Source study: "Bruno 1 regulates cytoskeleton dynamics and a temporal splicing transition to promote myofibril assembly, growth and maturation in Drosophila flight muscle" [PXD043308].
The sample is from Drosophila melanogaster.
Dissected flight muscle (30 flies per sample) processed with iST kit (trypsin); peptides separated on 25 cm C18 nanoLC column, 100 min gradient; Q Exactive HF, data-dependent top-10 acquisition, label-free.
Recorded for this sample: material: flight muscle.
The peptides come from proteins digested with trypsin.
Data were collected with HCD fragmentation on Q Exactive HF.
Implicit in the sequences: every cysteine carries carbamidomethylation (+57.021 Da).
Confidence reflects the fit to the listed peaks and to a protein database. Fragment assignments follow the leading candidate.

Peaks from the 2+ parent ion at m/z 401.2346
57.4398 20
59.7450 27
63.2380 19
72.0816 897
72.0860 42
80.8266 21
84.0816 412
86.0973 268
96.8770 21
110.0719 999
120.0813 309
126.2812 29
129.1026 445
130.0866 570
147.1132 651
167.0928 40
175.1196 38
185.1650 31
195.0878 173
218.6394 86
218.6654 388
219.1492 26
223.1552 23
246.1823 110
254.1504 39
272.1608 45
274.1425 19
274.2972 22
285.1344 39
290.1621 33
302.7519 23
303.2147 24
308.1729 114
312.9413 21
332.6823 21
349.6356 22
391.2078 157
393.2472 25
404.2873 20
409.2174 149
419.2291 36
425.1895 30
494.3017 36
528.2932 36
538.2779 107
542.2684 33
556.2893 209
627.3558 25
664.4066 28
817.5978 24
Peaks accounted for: y1 +K 147.1132, y2 +V 246.1823, y3 +F 393.2472, y4 +T 494.3017, y6 +GI 664.4066, b2 +HG 195.0878, b3 +I 308.1729, b4 +T 409.2174, b5 +F 556.2893, y1-H2O 129.1026, y1-NH3 130.0866, b3-H2O 290.1621, b4-H2O 391.2078, b5-H2O 538.2779, a2 167.0928, a5 528.2932, int. GIT-H2O 254.1504, int. GIT 272.1608, int. GITF 419.2291, imm. V 72.0816, imm. K-NH3 84.0816, imm. L/I 86.0973, imm. H 110.0719, imm. F 120.0813
Candidates, best first:
1) HGITFVK (high)
Elemental formula: C38H60N10O9
Calculated mass: 800.4545 Da
Share of listed intensity explained: 84%
Cleavages seen: 6 of 6
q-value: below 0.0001
Protein's organism: Drosophila melanogaster
Neutral mass: 800.455 Da